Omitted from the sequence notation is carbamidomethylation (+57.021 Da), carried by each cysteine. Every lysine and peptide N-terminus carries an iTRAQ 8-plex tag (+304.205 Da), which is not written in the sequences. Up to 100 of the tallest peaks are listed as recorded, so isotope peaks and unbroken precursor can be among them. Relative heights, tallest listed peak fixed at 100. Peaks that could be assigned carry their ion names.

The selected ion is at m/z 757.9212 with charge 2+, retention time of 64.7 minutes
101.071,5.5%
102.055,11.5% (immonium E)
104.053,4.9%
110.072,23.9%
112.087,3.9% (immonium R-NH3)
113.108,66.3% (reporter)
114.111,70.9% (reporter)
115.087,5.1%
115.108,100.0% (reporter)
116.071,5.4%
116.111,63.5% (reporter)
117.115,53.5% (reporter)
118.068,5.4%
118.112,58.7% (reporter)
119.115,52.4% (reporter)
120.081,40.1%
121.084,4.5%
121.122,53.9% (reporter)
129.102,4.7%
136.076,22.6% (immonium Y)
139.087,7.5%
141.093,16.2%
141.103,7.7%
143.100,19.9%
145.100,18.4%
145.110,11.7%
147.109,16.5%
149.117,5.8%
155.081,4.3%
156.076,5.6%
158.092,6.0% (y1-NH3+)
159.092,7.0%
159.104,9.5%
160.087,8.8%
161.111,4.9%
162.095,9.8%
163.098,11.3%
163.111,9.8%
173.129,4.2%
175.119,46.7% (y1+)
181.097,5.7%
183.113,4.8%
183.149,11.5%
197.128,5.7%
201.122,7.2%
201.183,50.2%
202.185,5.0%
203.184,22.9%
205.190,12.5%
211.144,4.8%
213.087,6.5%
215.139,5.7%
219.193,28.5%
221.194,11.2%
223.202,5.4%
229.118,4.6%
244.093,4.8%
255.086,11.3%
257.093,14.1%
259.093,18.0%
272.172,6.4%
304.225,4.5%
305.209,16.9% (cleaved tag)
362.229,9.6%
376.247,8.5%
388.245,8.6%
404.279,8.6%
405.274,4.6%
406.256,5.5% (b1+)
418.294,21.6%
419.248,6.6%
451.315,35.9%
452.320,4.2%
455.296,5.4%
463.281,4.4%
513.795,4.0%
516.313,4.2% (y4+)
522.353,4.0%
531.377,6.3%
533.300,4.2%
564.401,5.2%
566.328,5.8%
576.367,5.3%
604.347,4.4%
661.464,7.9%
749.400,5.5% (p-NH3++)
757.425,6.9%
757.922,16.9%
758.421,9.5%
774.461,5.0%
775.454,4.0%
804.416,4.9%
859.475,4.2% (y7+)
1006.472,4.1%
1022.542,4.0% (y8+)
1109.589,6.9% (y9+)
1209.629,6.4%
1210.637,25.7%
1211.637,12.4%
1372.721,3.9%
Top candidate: TSYLTELIDR
Assignment confidence: high, 90%
Calculated mass: 1513.8295 Da
Mass error: -1.1 ppm
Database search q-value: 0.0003
Observed mass: 1513.828 Da
Stretches of unproven order: L4-E6, L7-D9

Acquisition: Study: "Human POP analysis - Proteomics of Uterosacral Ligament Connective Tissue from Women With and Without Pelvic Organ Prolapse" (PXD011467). Taxon: Homo sapiens. The sample was digested using trypsin. Recorded on Q Exactive.